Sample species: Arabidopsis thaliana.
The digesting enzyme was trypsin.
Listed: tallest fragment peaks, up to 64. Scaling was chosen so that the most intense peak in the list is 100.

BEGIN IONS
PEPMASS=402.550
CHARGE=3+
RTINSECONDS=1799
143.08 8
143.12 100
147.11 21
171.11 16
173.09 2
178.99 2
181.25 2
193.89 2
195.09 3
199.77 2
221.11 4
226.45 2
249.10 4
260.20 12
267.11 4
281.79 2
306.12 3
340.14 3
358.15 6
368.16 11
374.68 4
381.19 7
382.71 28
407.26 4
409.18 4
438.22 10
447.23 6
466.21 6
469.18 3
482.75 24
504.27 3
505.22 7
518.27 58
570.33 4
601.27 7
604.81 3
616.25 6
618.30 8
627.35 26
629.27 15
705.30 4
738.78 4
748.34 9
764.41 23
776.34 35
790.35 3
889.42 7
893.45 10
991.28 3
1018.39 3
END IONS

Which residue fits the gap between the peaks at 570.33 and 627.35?
Gap: 57.02 | Match: glycine (G) | Residue mass: 57.02

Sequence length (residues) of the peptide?
The peptide has 11 residues.

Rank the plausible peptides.
GIAAEHGYFLK, near certain, 99%

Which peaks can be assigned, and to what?
143.08: AA internal
143.12: a2
147.11: y1
171.11: b2
195.09: HG internal
249.10: EH-H2O internal
260.20: y2
267.11: EH internal
358.15: HGY internal
368.16: GYF internal
382.71: y6 2+
407.26: y3
409.18: AAEH internal
438.22: y7-H2O 2+
447.23: y7 2+
482.75: y8 2+
505.22: HGYF internal
518.27: y9 2+
570.33: y4
618.30: b7-H2O
627.35: y5
764.41: y6
893.45: y7